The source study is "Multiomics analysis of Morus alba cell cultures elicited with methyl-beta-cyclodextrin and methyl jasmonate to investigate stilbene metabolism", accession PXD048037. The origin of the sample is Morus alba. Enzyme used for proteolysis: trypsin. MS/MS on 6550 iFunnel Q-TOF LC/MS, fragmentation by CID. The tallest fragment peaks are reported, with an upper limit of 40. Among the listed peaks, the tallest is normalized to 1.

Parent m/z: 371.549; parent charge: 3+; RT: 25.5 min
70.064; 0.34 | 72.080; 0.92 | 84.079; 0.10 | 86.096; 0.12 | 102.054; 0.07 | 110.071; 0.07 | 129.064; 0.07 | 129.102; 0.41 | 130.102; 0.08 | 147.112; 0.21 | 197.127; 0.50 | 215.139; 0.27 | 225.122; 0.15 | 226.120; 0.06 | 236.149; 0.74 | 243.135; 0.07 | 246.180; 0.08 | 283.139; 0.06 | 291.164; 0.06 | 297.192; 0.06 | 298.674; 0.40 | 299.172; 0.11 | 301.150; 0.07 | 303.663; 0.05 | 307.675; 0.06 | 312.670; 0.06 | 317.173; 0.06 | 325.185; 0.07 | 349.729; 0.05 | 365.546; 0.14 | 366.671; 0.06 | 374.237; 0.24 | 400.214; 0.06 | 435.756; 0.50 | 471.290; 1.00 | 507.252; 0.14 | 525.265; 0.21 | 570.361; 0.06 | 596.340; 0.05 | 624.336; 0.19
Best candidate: ELGDKVPGAVK, probability 99%
Mods: none
Monoisotopic mass: 1111.6237 Da
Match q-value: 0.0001
Neutral mass: 1111.625 Da
Residues whose order the peaks leave open: E1-L2, G3-D4, G8-A9
Peak identities: imm. P = 70.06, imm. V = 72.08, imm. K-NH3 = 84.08, imm. L/I = 86.10, a1 = 102.05, int. GA = 129.06, y1-H2O = 129.10, y1 = 147.11, int. VP = 197.13, a2 = 215.14, b2-H2O = 225.12, y5²⁺ = 236.15, b2 = 243.14, y2 = 246.18, int. GDK = 301.15, b6-H2O²⁺ = 312.67, int. VPGA = 325.19, y7²⁺ = 349.73, precursor-H2O³⁺ = 365.55, y4 = 374.24, int. GDKV = 400.21, y9²⁺ = 435.76, y5 = 471.29, b5-H2O = 525.27, y6 = 570.36, b6-H2O = 624.34